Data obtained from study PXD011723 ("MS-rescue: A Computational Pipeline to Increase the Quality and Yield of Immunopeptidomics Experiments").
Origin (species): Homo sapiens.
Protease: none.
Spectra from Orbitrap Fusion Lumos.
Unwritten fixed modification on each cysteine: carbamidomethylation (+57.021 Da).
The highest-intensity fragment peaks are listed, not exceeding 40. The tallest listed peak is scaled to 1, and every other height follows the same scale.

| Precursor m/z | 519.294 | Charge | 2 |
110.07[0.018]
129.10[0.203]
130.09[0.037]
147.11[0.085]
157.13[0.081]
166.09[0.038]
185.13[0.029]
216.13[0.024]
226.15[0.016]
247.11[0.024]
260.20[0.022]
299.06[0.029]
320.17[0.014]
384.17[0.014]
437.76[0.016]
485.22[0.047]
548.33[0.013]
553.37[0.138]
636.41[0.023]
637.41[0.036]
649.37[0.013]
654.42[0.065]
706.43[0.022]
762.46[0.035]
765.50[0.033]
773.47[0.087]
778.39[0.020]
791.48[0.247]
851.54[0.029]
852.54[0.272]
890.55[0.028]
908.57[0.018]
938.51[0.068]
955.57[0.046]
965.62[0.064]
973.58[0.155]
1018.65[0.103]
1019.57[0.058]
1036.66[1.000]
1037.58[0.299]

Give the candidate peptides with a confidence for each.
1) VM(ox)HTPPVLK (prob. 99%)

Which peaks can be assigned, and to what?
immonium H: 110.07
y1-H2O: 129.10
y1-NH3: 130.09
y1: 147.11
b2: 247.11
y2: 260.20
b3-CH4SO: 320.17
b3: 384.17
b4: 485.22
y5: 553.37
y6-H2O: 636.41
y6: 654.42
y7-H2O: 773.47
b7: 778.39
y7: 791.48
y8: 938.51
p: 1037.58

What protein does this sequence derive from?
Proliferation marker protein Ki-67 (MKI67, P46013), residues 540 to 548.

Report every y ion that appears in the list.
y1, y2, y5, y6, y7 and y8.

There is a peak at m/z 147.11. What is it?
m/z 147.11 represents y1, namely the last residue (K), charge 1+.